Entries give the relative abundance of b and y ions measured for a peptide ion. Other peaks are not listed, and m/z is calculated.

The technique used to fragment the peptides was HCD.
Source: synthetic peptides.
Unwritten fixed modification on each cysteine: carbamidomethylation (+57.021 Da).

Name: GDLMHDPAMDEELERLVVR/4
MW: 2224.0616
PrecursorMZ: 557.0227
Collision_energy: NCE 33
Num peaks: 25
173.0557 5 b2
175.1190 18 y1
274.1874 2 y2
286.1397 1 b3
321.7241 5 y5^2
373.2558 3 y3
383.6631 3 b7^2
386.2454 2 y6^2
419.1816 5 b8^2
442.7874 13 y7^2
486.3398 1 y4
507.3087 24 y8^2
554.2391 5 b5
571.8300 52 y9^2
603.6368 8 y15^3
629.3435 100 y10^2
647.3170 2 y16^3
669.2661 18 b6
694.8638 77 y11^2
730.3823 12 y12^2
766.3188 4 b7
778.9087 33 y13^2
836.4222 9 y14^2
837.3560 21 b8
904.9516 4 y15^2

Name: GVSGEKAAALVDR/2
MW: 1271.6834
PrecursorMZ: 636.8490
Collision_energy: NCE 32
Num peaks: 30
157.0972 19 b2
175.1190 35 y1
244.1292 6 b3
290.1459 5 y2
301.1506 4 b4
315.1663 2 b7^2
386.2034 2 b9^2
389.2143 8 y3
422.2560 18 y8^2
430.1932 11 b5
486.7773 4 y9^2
502.2984 11 y4
515.2880 16 y10^2
549.7931 7 b12^2
558.2882 4 b6
558.8040 100 y11^2
573.3355 26 y5
608.3383 8 y12^2
629.3253 16 b7
644.3726 60 y6
700.3624 6 b8
715.4097 94 y7
771.3995 6 b9
843.5047 41 y8
884.4836 6 b10
972.5472 10 y9
983.5520 2 b11
1029.5687 15 y10
1098.5790 9 b12
1116.6007 26 y11

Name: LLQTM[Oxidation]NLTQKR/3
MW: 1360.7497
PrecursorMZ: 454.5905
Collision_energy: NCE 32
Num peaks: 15
175.1190 38 y1
227.1754 33 b2
303.2139 22 y2
323.2057 4 y5^2
380.2272 10 y6^2
431.2725 24 y3
453.7449 19 y7^2
504.2688 63 y8^2
532.3202 100 y4
568.2980 36 y9^2
624.8401 28 y10^2
645.4042 35 y5
759.4471 65 y6
906.4825 19 y7
1007.5302 26 y8

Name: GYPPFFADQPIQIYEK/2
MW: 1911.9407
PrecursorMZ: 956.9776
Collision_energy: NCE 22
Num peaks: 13
318.1448 1 b3
439.2187 3 y3
552.3028 1 y4
709.3344 1 b6
780.3715 1 b7
846.9352 100 y14^2
890.4982 2 y7
928.4669 1 y15^2
1018.5568 1 y8
1023.4570 1 b9
1133.5837 1 y9
1204.6208 2 y10
1595.8104 2 y13

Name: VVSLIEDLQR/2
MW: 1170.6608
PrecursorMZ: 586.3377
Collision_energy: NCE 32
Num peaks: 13
175.1190 5 y1
199.1441 24 b2
286.1761 10 b3
303.1775 2 y2
387.2112 2 y6^2
399.2602 2 b4
416.2616 13 y3
531.2885 11 y4
660.3311 35 y5
773.4152 42 y6
886.4993 15 y7
973.5313 100 y8
1072.5997 5 y9

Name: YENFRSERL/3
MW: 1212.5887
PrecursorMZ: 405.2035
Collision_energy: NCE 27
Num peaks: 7
288.2030 2 y2
293.1132 3 b2
330.6930 1 y5^2
404.2272 5 y6^2
461.2487 57 y7^2
504.2776 4 y4
525.7700 100 y8^2

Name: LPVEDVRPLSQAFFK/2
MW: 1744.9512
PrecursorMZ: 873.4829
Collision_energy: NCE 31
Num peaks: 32
147.1128 49 y1
211.1441 34 b2
294.1812 85 y2
310.2125 12 b3
439.2551 7 b4
441.2496 35 y3
512.2867 15 y4
547.3113 5 y9^2
554.2820 22 b5
617.8431 32 b11^2
653.3505 85 b6
654.3589 8 y11^2
718.8802 9 y12^2
726.8959 16 b13^2
768.4145 8 y13^2
800.4301 10 b14^2
809.4516 26 b7
816.9409 100 y14^2
906.5043 5 b8
937.5142 30 y8
1019.5884 7 b9
1093.6152 17 y9
1106.6205 8 b10
1192.6837 46 y10
1234.6790 15 b11
1305.7162 48 b12
1307.7107 14 y11
1436.7533 19 y12
1452.7845 62 b13
1535.8217 22 y13
1599.8529 22 b14
1632.8744 4 y14

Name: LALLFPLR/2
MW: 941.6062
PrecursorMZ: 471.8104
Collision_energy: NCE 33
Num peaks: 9
175.1190 14 y1
185.1284 59 b2
266.6657 3 y4^2
298.2125 22 b3
385.2558 37 y3
532.3242 100 y4
645.4083 78 y5
758.4923 71 y6
829.5294 34 y7

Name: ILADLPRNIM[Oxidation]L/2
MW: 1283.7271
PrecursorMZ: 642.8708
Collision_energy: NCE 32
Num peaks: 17
132.1019 3 y1
227.1754 53 b2
279.1373 8 y2
298.2125 6 b3
380.2127 1 y6^2
413.2395 23 b4
447.2638 1 b8^2
526.3235 2 b5
662.3654 3 y5
759.4182 73 y6
872.5023 29 y7
893.5203 7 b8
987.5292 35 y8
1006.6044 9 b9
1058.5663 100 y9
1153.6398 2 b10
1171.6504 14 y10